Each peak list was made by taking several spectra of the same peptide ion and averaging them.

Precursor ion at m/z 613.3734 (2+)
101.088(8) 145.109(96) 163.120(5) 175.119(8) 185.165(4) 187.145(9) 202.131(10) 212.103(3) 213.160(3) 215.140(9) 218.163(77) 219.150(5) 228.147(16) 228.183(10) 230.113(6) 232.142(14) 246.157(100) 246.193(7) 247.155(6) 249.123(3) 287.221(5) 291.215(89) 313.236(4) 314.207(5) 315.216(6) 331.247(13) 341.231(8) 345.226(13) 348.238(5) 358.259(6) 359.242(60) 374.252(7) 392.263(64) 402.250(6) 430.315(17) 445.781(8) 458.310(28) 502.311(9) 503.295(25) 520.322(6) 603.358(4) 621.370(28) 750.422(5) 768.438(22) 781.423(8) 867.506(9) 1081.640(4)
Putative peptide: (+144.10)-TIVFTQTK(+144.10) [almost certain]
Modifications: an iTRAQ 4-plex tag on the N-terminus and an iTRAQ 4-plex tag on K8 | Taxon: Arabidopsis thaliana | Order not fixed by the main ion series: none
Identified fragments: y1 = 291.215, y2 = 392.263, y3 = 520.322, y4 = 621.370, y5 = 768.438, y6 = 867.506, b1 = 246.157, b2 = 359.242, b3 = 458.310, y2-18 = 374.252, y3-18 = 502.311, y3-17 = 503.295, y4-18 = 603.358, y5-18 = 750.422, b2-18 = 341.231, a1 = 218.163, a2 = 331.247, a3 = 430.315, internal IV-28 = 185.165, internal TQ-18 = 212.103, internal IV = 213.160, internal TQ = 230.113, internal FT = 249.123, cleaved tag = 145.109

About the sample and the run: The sample derives from Arabidopsis thaliana. Peptide fragmentation: HCD.